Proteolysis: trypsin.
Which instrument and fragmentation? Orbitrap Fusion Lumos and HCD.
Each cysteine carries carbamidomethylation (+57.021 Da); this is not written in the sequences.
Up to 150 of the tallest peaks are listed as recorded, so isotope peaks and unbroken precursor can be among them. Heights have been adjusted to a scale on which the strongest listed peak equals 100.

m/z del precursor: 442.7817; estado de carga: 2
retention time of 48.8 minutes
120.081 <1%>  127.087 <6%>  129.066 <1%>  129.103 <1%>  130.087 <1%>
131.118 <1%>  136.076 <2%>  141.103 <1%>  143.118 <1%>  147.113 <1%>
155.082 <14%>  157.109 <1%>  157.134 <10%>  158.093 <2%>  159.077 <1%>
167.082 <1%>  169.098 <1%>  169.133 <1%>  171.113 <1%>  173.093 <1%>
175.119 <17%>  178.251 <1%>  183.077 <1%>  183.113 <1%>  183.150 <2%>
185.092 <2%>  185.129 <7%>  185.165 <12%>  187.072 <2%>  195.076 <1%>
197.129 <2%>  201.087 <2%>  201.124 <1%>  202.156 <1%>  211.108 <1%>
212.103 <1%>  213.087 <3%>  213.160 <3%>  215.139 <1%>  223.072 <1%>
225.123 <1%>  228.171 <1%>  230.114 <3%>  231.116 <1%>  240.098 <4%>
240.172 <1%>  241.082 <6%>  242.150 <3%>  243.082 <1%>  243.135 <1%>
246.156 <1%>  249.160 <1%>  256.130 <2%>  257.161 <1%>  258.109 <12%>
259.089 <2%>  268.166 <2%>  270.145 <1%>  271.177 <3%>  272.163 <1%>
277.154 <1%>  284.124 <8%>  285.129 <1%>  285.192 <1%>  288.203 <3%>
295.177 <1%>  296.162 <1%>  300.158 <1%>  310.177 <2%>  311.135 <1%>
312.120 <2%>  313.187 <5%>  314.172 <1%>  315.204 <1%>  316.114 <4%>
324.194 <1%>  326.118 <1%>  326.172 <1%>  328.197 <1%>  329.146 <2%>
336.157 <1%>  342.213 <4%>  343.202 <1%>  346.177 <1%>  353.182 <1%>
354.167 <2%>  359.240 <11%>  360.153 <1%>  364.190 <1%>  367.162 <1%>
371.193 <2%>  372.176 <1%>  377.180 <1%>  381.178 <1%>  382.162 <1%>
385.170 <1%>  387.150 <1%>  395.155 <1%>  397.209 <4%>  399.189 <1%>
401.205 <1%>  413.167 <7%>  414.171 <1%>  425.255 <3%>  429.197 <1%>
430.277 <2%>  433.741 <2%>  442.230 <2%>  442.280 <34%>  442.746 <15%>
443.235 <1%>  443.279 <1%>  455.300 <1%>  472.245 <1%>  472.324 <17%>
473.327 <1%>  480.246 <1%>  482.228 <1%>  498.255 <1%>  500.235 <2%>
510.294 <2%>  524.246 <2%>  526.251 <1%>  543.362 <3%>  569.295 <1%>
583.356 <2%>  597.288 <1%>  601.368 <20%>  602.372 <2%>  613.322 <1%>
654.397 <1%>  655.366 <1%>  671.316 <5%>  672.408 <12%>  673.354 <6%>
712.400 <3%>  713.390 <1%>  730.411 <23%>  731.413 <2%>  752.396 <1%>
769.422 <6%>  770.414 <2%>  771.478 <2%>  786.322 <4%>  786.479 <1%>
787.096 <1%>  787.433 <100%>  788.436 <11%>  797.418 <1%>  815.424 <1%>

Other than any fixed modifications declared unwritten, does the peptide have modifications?
No, none.

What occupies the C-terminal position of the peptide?
R (arginine).

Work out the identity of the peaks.
  175.119 y1 +R
  246.156 y2 +A
  359.240 y3 +L
  430.277 y4 +A
  543.362 y5 +I
  672.408 y6 +E
  771.478 y7 +V
  213.160 b2 +LV
  157.109 y1-H2O
  158.093 y1-NH3
  342.213 y3-NH3
  654.397 y6-H2O
  328.197 y6-NH3^2+
  324.194 b3-H2O
  185.165 a2

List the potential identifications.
{"LVEIALAR": "95%"}

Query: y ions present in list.
y1, y2, y3, y4, y5, y6 and y7.

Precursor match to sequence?
With a calculated m/z of 442.7818, the error comes to -0.3 ppm.